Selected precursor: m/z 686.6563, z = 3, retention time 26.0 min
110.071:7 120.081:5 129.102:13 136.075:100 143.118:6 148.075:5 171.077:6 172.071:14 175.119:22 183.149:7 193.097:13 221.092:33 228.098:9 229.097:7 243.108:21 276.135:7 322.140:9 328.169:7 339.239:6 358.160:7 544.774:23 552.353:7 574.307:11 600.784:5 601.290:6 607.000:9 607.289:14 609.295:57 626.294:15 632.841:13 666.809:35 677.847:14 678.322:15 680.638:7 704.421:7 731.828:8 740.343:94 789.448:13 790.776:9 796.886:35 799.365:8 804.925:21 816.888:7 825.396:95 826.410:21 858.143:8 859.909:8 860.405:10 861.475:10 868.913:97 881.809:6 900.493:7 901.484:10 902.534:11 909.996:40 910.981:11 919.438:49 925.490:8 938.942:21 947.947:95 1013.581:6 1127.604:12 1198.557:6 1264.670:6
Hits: {"YGTSGLFDEGSCHPYLRR": "99%"}
PTMs: none | Theoretical neutral mass: 2056.9425 Da | Matched intensity: 66% | Backbone bonds with an ion: 11 of 17 | Protein: Glutamine amidotransferase class-II (Amuc_0458, B2UNI4) | Position in protein: 124-141 | Species: Akkermansia muciniphila | Measured neutral mass: 2056.947 Da | Residues the ladder does not order: G10-H13, P14-R17
Identified fragments: 175.12: y1 | 704.42: y5 | 544.77: y9++ | 609.30: y10++ | 666.81: y11++ | 740.34: y12++ | 796.89: y13++ | 825.40: y14++ | 868.91: y15++ | 919.44: y16++ | 947.95: y17++ | 221.09: b2 | 322.14: b3 | 600.78: y10-NH3++ | 731.83: y12-NH3++ | 816.89: y14-NH3++ | 859.91: y15-H2O++ | 860.41: y15-NH3++ | 938.94: y17-H2O++ | 193.10: a2 | 110.07: imm H | 120.08: imm F | 136.08: imm Y | 601.29: y10-NH3++ iso1

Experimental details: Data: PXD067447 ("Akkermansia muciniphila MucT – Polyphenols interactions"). Sample source (organism): Akkermansia muciniphila ATCC BAA-835. Sample conditions: strain: MucT (ATCC BAA-835); material: cells; medium: basal medium; treatment: vehicle control; time: 12 h. The sample was digested using trypsin. MS instrument: Orbitrap Exploris 480 | fragmentation: HCD.